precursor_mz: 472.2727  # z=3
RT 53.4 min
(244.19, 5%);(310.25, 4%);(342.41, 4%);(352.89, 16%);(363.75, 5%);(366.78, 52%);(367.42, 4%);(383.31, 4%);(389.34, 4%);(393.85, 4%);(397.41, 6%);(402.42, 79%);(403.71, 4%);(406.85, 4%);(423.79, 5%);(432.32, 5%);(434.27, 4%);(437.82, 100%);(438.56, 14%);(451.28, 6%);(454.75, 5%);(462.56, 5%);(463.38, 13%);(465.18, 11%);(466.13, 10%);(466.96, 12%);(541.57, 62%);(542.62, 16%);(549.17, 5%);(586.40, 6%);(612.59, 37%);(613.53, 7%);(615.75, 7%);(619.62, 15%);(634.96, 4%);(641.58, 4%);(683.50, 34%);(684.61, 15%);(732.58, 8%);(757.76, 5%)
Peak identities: y2 +PK (244.19); y5 +PSL (541.57); y6 +A (612.59); y7 +A (683.50); y7^2 (342.41); b3 +K(me3)M(ox)F (465.18); b5 +PG (619.62); b6 +L (732.58); b6^2 (366.78); b7^2 +A (402.42); b8^2 +A (437.82); b12^2 (634.96); y5 isotope (542.62); y6 isotope (613.53); y7 isotope (684.61)
Candidate sequences:
* K(me3)M(ox)FPGLAAPSLPK (possible, 55%)
* K(me3)MFP(ox)GLAAPSLPK (unlikely, 35%)
Positional isomers that this scan does not fully resolve.
Source protein: Protein Wiz (WIZ, O95785); Observed mass: 1413.796 Da

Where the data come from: Species of origin: Homo sapiens. Protein digestion was performed with trypsin. Acquired on LTQ Orbitrap Velos with CID. Fragment masses are of low resolution, good to about 0.5 m/z.